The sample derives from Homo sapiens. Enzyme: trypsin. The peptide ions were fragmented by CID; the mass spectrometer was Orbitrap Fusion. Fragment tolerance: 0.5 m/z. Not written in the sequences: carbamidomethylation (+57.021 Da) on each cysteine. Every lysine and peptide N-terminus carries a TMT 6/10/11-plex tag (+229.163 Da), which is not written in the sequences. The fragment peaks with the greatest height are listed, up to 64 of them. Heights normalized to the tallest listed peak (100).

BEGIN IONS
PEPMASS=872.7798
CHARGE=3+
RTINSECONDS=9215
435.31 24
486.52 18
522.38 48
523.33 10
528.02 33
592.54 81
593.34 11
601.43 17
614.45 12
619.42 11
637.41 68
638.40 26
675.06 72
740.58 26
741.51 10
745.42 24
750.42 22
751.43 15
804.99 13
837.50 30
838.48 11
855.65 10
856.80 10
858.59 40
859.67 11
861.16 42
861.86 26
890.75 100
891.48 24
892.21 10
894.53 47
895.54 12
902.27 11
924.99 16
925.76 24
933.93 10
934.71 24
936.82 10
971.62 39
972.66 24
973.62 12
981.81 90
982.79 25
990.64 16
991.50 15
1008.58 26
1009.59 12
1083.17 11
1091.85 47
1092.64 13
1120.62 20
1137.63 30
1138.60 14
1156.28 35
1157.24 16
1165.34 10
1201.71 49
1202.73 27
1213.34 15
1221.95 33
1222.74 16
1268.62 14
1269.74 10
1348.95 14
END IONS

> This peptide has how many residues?
It contains 21 residues.

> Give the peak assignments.
435.31	y3 +FLR
522.38	y4 +S
637.41	y5 +D
750.42	y6 +L
837.50	y7 +S
894.53	y8 +G
1008.58	y9 +N
1137.63	y10 +E
1268.62	y11 +M
936.82	y16²⁺
614.45	b4
745.42	b5 +M
858.59	b6 +I
971.62	b7 +I
1201.71	b9 +TE
1348.95	b10 +F
675.06	b10²⁺
740.58	b11²⁺ +M
804.99	b12²⁺ +E
890.75	b14²⁺ +NG
933.93	b15²⁺ +S
1091.85	b18²⁺ +LDS
1165.34	b19²⁺ +F
1221.95	b20²⁺ +L
619.42	y5-H2O
1120.62	y10-NH3
924.99	b15-H2O²⁺
981.81	b16-H2O²⁺
1156.28	b19-H2O²⁺
990.64	b16²⁺ or y9-H2O
523.33	y4 13C
638.40	y5 13C
838.48	y7 13C
859.67	b6 13C
895.54	y8 13C
972.66	b7 13C
1009.59	y9 13C
1138.60	y10 13C
1202.73	b9 13C
1269.74	y11 13C

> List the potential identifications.
STPVMIITEFMENGSLDSFLR [near certain, 99%]

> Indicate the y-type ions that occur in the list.
y3, y4, y5, y6, y7, y8, y9, y10, y11 and y16.